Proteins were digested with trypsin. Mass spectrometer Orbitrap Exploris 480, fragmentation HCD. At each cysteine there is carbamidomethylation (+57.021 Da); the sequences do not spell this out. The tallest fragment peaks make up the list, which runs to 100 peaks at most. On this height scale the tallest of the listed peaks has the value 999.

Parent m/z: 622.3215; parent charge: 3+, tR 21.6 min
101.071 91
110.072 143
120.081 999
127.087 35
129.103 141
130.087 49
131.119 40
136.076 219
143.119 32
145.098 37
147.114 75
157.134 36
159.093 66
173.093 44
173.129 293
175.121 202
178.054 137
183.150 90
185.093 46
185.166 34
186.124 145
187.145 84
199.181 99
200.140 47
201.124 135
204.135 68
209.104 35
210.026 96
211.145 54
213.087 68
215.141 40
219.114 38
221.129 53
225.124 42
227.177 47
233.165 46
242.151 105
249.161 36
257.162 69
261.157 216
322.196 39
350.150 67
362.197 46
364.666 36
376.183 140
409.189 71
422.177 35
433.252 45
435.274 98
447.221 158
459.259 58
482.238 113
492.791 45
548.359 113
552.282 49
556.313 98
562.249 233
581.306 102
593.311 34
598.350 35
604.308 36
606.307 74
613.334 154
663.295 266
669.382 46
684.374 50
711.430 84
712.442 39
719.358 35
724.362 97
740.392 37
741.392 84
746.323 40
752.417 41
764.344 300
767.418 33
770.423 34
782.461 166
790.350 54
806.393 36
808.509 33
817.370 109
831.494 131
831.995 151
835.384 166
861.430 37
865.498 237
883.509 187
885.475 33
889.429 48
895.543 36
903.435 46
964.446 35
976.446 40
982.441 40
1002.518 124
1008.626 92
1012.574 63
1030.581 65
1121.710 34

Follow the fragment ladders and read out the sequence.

At charge 3+, a precursor m/z of 622.3215 gives a neutral mass of 1863.943 Da.

y series from the C-terminal end, starting value H2O + H+ (19.018):
y1 147.114: +128.096 = K
y2 204.135: +57.021 = G
y3 261.157: +57.022 = G
y4 376.183: +115.026 = D
y5 447.221: +71.038 = A
y6 562.249: +115.028 = D
y7 663.295: +101.046 = T
y8 764.344: +101.049 = T
y9 835.384: +71.040 = A
Between the last y ion and the whole peptide (MH+): 1029.57 = residues left unassigned

We read the b series from the N-terminus, starting from a proton (1.007):
b2 227.177: +226.170 = maybe L/I + L/I
b4 435.274: +208.097 = a gap, perhaps A + H
b5 548.359: +113.085 = L/I
b6 711.430: +163.071 = Y
b7 782.461: +71.031 = A
b8 883.509: +101.048 = T
b9 1030.581: +147.072 = F

Partial sequence: (226.170 Da)(208.097 Da)LYATFATTDADGGK. I and L are not distinguished.

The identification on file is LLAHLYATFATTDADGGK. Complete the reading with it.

The gap of 226.170 is LL, calculated 226.168.
The gap of 208.097 is AH, calculated 208.096.
Whole peptide: calculated 1863.937 Da, measured 1863.943.

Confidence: near certain
Fragment annotation: 147.114 (y1), 204.135 (y2), 261.157 (y3), 376.183 (y4), 447.221 (y5), 562.249 (y6), 663.295 (y7), 764.344 (y8), 835.384 (y9), 227.177 (b2), 435.274 (b4), 548.359 (b5), 711.430 (b6), 782.461 (b7), 883.509 (b8), 1030.581 (b9), 129.103 (y1-H2O), 130.087 (y1-NH3), 186.124 (y2-H2O), 817.370 (y9-H2O), 409.189 (y9-H2O++), 964.446 (y10-H2O), 865.498 (b8-H2O), 433.252 (b8-H2O++), 1012.574 (b9-H2O), 199.181 (a2), 145.098 (internal AT-CO), 173.093 (internal AT), 209.104 (internal AH), 219.114 (internal FA), 110.072 (imm. H), 120.081 (imm. F), 136.076 (imm. Y)
Apparently also in the isolation window: TVLQRPLSLIQGPPGTGK [z=3] - 201.124 (b2), 459.259 (y5), 556.313 (y6), 613.334 (y7), 741.392 (y8), 808.509 (b7), 895.543 (b8), 1008.626 (b9), 1121.710 (b10)